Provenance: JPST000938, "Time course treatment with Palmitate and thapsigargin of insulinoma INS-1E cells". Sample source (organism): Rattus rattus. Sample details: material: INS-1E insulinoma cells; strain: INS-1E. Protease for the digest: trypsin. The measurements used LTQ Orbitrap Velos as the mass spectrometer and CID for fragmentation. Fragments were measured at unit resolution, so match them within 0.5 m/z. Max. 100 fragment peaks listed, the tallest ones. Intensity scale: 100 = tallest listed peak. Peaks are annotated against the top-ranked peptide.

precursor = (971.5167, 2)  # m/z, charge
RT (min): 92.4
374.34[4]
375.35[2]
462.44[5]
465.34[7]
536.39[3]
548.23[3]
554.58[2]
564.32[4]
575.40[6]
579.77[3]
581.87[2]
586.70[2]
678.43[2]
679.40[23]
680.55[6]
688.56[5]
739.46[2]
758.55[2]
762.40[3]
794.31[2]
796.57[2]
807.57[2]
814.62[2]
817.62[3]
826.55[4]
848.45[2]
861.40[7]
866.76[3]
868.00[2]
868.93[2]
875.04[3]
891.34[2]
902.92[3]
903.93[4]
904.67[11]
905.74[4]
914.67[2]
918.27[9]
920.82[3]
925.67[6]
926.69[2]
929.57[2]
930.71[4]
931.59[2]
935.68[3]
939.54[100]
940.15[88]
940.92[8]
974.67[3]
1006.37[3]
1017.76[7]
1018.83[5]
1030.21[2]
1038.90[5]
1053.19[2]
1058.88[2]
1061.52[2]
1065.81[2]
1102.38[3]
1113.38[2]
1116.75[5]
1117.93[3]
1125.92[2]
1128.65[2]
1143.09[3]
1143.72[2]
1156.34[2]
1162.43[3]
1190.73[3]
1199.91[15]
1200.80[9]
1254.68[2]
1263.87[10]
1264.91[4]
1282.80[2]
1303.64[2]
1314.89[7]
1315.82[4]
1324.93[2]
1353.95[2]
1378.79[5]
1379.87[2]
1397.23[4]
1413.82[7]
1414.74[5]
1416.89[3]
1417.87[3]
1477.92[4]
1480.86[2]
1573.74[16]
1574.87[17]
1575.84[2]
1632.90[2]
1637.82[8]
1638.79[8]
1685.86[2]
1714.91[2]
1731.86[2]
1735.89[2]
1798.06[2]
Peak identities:
462.44: y(4)
575.40: y(5) +I
688.56: y(6) +L
817.62: y(7) +E
904.67: y(8) +S
1017.76: y(9) +I
1116.75: y(10) +V
1263.87: y(11) +M[Oxidation]
1378.79: y(12) +D
1477.92: y(13) +V
465.34: b(1) +[iTRAQ8plex]-C[Carbamidomethyl]
564.32: b(2) +V
679.40: b(3) +D
826.55: b(4) +M[Oxidation]
925.67: b(5) +V
1254.68: b(8) +ISE
1480.86: b(10) +LI
536.39: a(2)
680.55: b(3) iso1
905.74: y(8) iso1
926.69: b(5) iso1
1018.83: y(9) iso1
1117.93: y(10) iso1
1264.91: y(11) iso1
1379.87: y(12) iso1
Interpretation: [iTRAQ8plex]-C[Carbamidomethyl]VDM[Oxidation]VISELISTVR
ID confidence: near certain
Elemental formula: C75[13C]7H144N21[15N]O27S2
Monoisotopic mass: 1941.0218 Da
Error: -1.5 ppm
Share of listed intensity explained: 23%
Protein match: Isoform 5 of Dynamin-1 (Dnm1, P21575-5)
Protein positions: 427-440
Stretches of unproven order: S11-R14